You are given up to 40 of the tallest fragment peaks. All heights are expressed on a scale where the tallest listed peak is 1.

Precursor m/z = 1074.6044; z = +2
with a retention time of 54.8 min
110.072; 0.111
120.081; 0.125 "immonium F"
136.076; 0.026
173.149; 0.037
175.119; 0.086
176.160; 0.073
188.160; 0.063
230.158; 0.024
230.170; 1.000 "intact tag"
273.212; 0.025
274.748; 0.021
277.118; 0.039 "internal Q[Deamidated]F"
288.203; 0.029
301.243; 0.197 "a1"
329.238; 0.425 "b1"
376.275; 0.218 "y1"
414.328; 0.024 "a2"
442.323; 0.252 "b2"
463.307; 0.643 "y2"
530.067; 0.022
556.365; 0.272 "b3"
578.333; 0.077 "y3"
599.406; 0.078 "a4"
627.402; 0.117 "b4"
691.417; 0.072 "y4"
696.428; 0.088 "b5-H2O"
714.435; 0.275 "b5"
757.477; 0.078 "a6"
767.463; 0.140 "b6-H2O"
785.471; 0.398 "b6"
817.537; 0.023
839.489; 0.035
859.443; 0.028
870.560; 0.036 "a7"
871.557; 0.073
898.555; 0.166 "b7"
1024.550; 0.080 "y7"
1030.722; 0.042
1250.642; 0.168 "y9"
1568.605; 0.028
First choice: [TMT6plex]-VLNASAIPEGQ[Deamidated]FIDSK[TMT6plex] (prob. 0.95)
Modifications: a TMT 6/10/11-plex tag on the N-terminus, deamidation on Q11 and a TMT 6/10/11-plex tag on K16; Chemical formula: C91[13C]8H160N20[15N]2O30; Calculated monoisotopic mass: 2147.1880 Da; Bonds covered: 12 of 15; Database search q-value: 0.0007

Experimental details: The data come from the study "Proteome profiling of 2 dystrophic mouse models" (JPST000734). The analysed material came from Mus musculus. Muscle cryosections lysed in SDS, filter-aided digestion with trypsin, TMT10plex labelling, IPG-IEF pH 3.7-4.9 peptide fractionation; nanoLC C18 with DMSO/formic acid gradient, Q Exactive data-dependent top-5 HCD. The sample: strain: C57BL/6 background; material: tibialis anterior muscle; health: mixed: healthy and Duchenne muscular dystrophy models; time: 16 weeks of age; multiplexed genotypes: wild type, mdx, mdx52 (3 mice each); fraction: IEF fraction 11. The protein sample was treated with trypsin for digestion. Spectra were acquired by HCD fragmentation; the instrument was Q Exactive.